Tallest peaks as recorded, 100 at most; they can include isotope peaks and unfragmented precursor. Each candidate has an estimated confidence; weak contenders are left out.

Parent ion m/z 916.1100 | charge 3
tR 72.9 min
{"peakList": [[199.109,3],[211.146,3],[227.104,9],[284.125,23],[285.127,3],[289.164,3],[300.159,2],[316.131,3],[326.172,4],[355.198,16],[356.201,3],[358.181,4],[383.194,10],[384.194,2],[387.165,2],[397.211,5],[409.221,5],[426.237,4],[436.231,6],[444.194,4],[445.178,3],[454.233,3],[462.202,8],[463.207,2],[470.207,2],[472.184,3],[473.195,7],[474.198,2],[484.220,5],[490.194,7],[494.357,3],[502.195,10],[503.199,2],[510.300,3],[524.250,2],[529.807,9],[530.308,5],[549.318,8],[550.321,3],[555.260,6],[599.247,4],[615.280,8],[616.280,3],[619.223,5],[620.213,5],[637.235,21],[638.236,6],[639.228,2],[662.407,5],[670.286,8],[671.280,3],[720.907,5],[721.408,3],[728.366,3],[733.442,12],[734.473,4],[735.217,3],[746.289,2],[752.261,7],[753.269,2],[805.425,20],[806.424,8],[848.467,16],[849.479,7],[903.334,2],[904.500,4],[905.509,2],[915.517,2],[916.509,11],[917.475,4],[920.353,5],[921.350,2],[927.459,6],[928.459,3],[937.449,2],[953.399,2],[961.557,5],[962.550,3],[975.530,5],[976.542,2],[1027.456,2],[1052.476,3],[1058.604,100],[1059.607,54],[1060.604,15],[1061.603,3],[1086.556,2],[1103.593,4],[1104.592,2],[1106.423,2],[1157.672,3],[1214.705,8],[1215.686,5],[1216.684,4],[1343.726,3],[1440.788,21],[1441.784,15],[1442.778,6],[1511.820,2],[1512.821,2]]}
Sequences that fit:
#1 QC[Trioxidation]PIM[Oxidation]DPAWEAPEGVPIDAIIFGGR | high, 85%
Elemental formula: C121H184N30O39S2 | Monoisotopic mass: 2745.2778 Da | Error: +11.0 ppm | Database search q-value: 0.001 | Stretches of unproven order: Q1-I4, P7-A8, G23-R25
Assignments:
m/z 289.164: y3
m/z 436.231: y4
m/z 549.318: y5
m/z 662.407: y6
m/z 733.442: y7
m/z 848.467: y8
m/z 961.557: y9
m/z 1058.604: y10
m/z 529.807: y10 2+
m/z 1157.672: y11
m/z 1214.705: y12
m/z 1343.726: y13
m/z 1440.788: y14
m/z 720.907: y14 2+
m/z 1511.820: y15
m/z 490.194: b4
m/z 637.235: b5
m/z 752.261: b6
m/z 920.353: b8
m/z 1106.423: b9
m/z 472.184: b4-H2O
m/z 619.223: b5-H2O
m/z 620.213: b5-NH3
m/z 903.334: b8-NH3
m/z 462.202: a4
m/z 199.109: PE-CO internal
m/z 211.146: PI internal
m/z 227.104: PE internal
m/z 284.125: DPA internal
m/z 300.159: IDA internal
m/z 316.131: WE internal
m/z 326.172: PID internal
m/z 358.181: PIM[Oxidation] internal
m/z 383.194: PEGV internal
m/z 387.165: AWE internal
m/z 397.211: PIDA internal
m/z 470.207: DPAW internal
m/z 484.220: PAWE internal
m/z 555.260: PAWEA internal
m/z 285.127: DPA internal isotope
m/z 384.194: PEGV internal isotope
m/z 463.207: a4 isotope
m/z 530.308: y10 2+ isotope
m/z 550.321: y5 isotope
m/z 638.236: b5 isotope
m/z 721.408: y14 2+ isotope
m/z 753.269: b6 isotope
m/z 921.350: b8 isotope
m/z 1059.607: y10 isotope
m/z 1060.604: y10 2nd isotope
m/z 1061.603: y10 3rd isotope
m/z 1441.784: y14 isotope
m/z 1442.778: y14 2nd isotope
m/z 1512.821: y15 isotope

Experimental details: Species: Homo sapiens. Sample conditions: material: kidney biopsy, formalin-fixed paraffin-embedded; clinical group: focal segmental glomerulosclerosis (children). Enzyme used for proteolysis: trypsin. The instrument was Q Exactive HF, and the fragmentation method was HCD.